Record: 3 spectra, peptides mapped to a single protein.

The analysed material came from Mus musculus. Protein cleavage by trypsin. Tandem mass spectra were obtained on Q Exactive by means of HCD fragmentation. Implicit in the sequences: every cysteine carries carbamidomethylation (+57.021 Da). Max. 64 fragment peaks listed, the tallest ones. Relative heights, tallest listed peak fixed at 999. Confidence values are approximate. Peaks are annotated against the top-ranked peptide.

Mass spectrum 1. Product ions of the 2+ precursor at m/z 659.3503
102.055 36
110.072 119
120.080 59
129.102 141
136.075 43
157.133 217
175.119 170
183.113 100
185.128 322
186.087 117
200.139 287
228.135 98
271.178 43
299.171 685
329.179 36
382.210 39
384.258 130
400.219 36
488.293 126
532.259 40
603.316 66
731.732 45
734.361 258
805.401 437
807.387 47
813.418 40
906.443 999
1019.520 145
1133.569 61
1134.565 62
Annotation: y(1) +R (175.119); y(3) +K[+114.0429]A (488.293); y(4) +D (603.316); y(5) +M (734.361); y(6) +A (805.401); y(7) +T (906.443); y(8) +I (1019.520); y(9) +N (1133.569); b(2) +LA (185.128); b(3) +N (299.171); a(2) (157.133); a(3) (271.178); int AN (186.087); int NI-28 (200.139); int NI (228.135); int NIT (329.179); int ANIT (400.219); y(9) isotope (1134.565)
Possible sequences: {"LANITAMDK[+114.0429]AR": "99%"}

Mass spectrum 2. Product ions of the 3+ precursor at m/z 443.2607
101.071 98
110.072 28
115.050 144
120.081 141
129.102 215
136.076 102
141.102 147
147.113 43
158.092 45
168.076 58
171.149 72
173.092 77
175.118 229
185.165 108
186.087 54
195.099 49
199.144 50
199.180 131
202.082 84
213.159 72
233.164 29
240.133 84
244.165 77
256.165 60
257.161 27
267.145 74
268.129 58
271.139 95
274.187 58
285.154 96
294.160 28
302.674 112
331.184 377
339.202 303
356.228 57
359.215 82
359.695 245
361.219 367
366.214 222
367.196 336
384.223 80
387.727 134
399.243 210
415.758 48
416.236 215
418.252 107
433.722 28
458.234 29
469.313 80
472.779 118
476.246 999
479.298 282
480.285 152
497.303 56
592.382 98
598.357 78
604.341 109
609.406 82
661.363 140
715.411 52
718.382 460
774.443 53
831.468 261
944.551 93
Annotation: y(1) +R (175.118); y(2) +V (274.187); y(3) +S (361.219); y(4) +D (476.246); y(5) +K[+114.0429] (718.382); y(5)^2+ (359.695); y(6) +L (831.468); y(6)^2+ (416.236); y(7) +L (944.551); y(7)^2+ (472.779); b(2) +QG (186.087); b(3) +V (285.154); b(4) +V (384.223); b(5) +L (497.303); y(4)-18 (458.234); b(2)-18 (168.076); b(3)-18 (267.145); b(3)-17 (268.129); b(4)-18 (366.214); b(4)-17 (367.196); b(5)-18 (479.298); b(5)-17 (480.285); b(6)-18 (592.382); b(7)-17^2+ (418.252); a(1) (101.071); a(2) (158.092); a(3) (257.161); a(4) (356.228); a(5) (469.313); int VV-28 (171.149); int VL-28 (185.165); int VV (199.144); int VL (213.159); int GVV (256.165)
Possible sequences: {"QGVVLLK[+114.0429]DSVR": "99%"}

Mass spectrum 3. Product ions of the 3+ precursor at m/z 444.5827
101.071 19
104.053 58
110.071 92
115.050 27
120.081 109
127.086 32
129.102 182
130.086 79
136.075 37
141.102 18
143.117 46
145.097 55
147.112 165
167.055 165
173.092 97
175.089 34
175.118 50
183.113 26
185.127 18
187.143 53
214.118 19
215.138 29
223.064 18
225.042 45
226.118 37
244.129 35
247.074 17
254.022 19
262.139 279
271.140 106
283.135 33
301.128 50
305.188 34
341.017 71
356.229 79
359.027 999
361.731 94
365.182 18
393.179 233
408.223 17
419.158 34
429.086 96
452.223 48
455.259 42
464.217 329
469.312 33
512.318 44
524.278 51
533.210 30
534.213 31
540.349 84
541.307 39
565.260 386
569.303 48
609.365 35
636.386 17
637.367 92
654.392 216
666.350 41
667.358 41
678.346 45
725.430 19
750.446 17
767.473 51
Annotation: y(1) +K (147.112); y(2) +D (262.139); y(3) +M (393.179); y(4) +A (464.217); y(5) +T (565.260); y(5)^2+ (283.135); y(6) +I (678.346); b(2) +IK[+114.0429] (356.229); b(3) +L (469.312); b(4) +A (540.349); b(5) +N (654.392); b(6) +I (767.473); y(1)-18 (129.102); y(1)-17 (130.086); y(2)-18 (244.129); b(5)-18 (636.386); b(5)-17 (637.367); b(6)-17 (750.446); int TA-28 (145.097); int TA (173.092); int LA (185.127); int IT-28 (187.143); int IT (215.138); int MD (247.074); int TAMD (419.158); int K[+114.0429]LAN (541.307); imm. M (104.053)
Possible sequences: {"IK[+114.0429]LANITAMDK": "99%"}

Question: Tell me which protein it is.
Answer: Caspase-1 (Casp1, P29452).

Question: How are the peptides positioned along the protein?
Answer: IKLANITAMDK (43-53), LANITAMDKAR (45-55), QGVVLLKDSVR (289-299).

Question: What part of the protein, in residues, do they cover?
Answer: They cover 24 of 402 residues (6%).